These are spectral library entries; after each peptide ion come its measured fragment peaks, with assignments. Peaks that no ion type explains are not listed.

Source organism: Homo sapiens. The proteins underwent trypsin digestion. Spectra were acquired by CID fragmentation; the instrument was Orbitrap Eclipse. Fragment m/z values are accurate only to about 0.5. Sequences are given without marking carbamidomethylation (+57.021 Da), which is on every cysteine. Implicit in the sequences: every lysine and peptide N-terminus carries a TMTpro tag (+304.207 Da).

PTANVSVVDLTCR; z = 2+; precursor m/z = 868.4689
1561.78=85 = b12
1334.65=106 = y12
1300.75=111 = b10
1233.56=137 = y11
1188.64=261 = b9 iso1
1187.64=822 = b9
1163.50=90 = y10 iso1
1162.50=265 = y10
1072.63=192 = b8
1048.55=204 = y9
973.57=213 = b7
955.56=122 = b7-H2O
950.47=91 = y8 iso1
949.43=356 = y8
859.64=216 = precursor-H2O²⁺
846.45=220 = a6
788.40=76 = b5 iso1
787.45=385 = b5
763.35=171 = y6
689.46=82 = b4 iso1
688.39=282 = b4
664.30=155 = y5
574.34=117 = b3
550.22=144 = y4 iso1
549.24=999 = y4
503.32=93 = b2
Confidence: 99%